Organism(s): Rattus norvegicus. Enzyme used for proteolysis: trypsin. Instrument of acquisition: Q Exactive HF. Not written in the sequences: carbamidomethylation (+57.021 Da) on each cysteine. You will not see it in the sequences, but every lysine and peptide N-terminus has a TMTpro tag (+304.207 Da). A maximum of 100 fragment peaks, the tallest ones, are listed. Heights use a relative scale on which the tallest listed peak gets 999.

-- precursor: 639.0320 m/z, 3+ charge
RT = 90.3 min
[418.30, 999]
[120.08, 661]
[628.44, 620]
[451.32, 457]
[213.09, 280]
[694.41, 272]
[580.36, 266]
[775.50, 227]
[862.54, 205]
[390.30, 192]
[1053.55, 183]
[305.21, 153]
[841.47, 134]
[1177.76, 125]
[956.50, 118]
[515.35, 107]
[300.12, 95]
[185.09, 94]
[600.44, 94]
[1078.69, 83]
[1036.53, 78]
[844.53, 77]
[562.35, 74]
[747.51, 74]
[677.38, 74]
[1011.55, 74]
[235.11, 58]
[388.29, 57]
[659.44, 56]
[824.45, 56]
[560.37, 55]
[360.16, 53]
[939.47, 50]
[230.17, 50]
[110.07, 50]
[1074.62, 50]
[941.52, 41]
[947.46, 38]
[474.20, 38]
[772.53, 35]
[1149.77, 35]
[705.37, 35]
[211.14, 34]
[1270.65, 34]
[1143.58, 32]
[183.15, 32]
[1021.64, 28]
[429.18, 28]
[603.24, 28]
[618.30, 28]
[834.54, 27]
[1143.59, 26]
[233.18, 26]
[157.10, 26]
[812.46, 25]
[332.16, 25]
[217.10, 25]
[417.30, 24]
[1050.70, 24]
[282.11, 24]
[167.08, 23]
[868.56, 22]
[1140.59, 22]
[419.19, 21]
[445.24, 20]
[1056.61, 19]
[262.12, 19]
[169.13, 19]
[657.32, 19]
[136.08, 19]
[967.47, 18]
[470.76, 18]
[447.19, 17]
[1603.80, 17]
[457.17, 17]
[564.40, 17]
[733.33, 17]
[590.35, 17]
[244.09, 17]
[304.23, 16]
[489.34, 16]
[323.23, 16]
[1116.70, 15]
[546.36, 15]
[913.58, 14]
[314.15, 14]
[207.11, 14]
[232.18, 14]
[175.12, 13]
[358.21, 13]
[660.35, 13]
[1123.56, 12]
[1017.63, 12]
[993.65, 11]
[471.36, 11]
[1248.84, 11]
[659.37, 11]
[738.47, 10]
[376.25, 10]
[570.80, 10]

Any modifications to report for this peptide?
Negative.

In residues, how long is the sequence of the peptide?
11 residues long.

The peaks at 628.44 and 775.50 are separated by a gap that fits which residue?
A residue mass of 147.07, that of phenylalanine (F), matches the observed gap of 147.06.

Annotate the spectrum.
ion	m/z
y1	451.32
y2	580.36
y3	694.41
y4	841.47
y5	956.50
y6	1053.55
y7	1140.59
y7^2+	570.80
b1	418.30
b2	515.35
b3	628.44
b4	775.50
b5	862.54
b7	1074.62
y2-18	562.35
y3-17	677.38
y4-17	824.45
y5-17	939.47
y6-17	1036.53
y7-17	1123.56
b5-18	844.53
b7-18	1056.61
a1	390.30
a3	600.44
a4	747.51
a5	834.54
internal-SP-28	157.10
internal-SP-18	167.08
internal-PL-28	183.15
internal-SP	185.09
internal-FS-28	207.11
internal-PL	211.14
internal-PD	213.09
internal-FS-18	217.10
internal-FS	235.11
internal-NE	244.09
internal-FN	262.12
internal-SPD-18	282.11
internal-SPD	300.12
internal-FSP-18	314.15
internal-FSP	332.16
internal-PLF	358.21
internal-PDF	360.16
internal-PLFS	445.24
internal-FSPD	447.19
internal-PDFN	474.20
internal-PDFNE	603.24
internal-PLFSPD	657.32
imm. F	120.08
cleaved tag	305.21

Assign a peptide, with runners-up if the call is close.
IPLFSPDFNEK - almost certain, 99%

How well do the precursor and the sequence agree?
Theory gives m/z 639.0322; the error is then -0.3 ppm.

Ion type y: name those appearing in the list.
y1, y2, y3, y4, y5, y6 and y7.